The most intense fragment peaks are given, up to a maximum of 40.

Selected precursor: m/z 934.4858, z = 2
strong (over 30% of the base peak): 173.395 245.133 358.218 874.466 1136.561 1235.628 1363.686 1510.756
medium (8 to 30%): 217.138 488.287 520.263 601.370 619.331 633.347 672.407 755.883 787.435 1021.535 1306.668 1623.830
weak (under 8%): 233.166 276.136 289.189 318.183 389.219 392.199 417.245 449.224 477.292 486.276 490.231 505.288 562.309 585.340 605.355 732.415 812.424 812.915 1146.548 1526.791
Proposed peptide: MLIFGAVDFSDALAQAAK (almost certain)
Bonds covered: 14 of 17
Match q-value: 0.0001
Neutral mass: 1866.957 Da
Fragment matches:
- a2, 217.138
- b2, 245.133
- internal FGA, 276.136
- y3, 289.189
- internal IFG, 318.183
- b3, 358.218
- internal IFGA, 389.219
- y4, 417.245
- a4, 477.292
- y5, 488.287
- b4, 505.288
- b5, 562.309
- y6, 601.370
- b6, 633.347
- y7, 672.407
- b7, 732.415
- y15^2+, 755.883
- y8, 787.435
- y16^2+, 812.424
- y9, 874.466
- y10, 1021.535
- y11, 1136.561
- y12, 1235.628
- y13, 1306.668
- y14, 1363.686
- y15, 1510.756
- y16, 1623.830

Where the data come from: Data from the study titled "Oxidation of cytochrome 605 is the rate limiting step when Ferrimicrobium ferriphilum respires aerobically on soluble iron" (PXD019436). The sample was prepared from Ferrimicrobium acidiphilum DSM 19497. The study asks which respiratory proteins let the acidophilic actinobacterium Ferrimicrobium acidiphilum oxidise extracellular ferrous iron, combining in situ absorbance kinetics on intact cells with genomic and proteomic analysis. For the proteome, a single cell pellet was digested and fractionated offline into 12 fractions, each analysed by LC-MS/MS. Conditions of this sample: run type: fraction series; strain: DSM 19497; material: cells; fraction: basic reverse phase fraction 05. Protease: trypsin. Tandem mass spectra were obtained on Orbitrap Fusion by means of HCD fragmentation.